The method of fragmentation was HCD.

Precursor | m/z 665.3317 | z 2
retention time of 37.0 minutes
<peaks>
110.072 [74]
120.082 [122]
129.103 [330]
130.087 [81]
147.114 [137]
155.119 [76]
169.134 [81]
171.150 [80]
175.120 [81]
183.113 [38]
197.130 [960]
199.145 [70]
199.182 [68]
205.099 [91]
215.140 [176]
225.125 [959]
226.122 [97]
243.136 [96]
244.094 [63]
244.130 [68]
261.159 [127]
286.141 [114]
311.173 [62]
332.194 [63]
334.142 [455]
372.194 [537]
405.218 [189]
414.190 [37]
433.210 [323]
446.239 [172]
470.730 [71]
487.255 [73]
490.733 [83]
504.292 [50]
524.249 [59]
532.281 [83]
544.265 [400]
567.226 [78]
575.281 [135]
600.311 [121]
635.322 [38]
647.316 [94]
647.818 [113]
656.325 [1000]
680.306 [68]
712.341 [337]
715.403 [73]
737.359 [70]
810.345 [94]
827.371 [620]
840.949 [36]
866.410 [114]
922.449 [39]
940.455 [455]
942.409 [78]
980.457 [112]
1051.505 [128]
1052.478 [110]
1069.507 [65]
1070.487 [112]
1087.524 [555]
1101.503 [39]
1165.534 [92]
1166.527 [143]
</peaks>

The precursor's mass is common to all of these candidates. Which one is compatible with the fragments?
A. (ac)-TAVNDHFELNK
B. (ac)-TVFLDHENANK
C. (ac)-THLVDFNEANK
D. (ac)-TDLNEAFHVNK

Selected: B, (ac)-TVFLDHENANK.

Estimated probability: 99%
Fragment matches: [(110.072, "imm. H"), (120.082, "imm. F"), (129.103, "y1-H2O"), (130.087, "y1-NH3"), (147.114, "y1"), (215.140, "a2"), (225.125, "b2-H2O"), (243.136, "b2"), (244.094, "internal-EN"), (244.130, "y2-NH3"), (261.159, "y2"), (332.194, "y3"), (372.194, "b3-H2O"), (414.190, "y7++"), (446.239, "y4"), (470.730, "y8++"), (490.733, "b8-H2O++"), (544.265, "y9++"), (575.281, "y5"), (600.311, "b5-H2O"), (656.325, "parent-H2O++"), (712.341, "y6"), (810.345, "y7-NH3"), (827.371, "y7"), (866.410, "b7-H2O"), (922.449, "y8-H2O"), (940.455, "y8"), (980.457, "b8-H2O"), (1052.478, "b9-NH3"), (1069.507, "b9"), (1087.524, "y9"), (1165.534, "b10-H2O"), (1166.527, "b10-NH3")]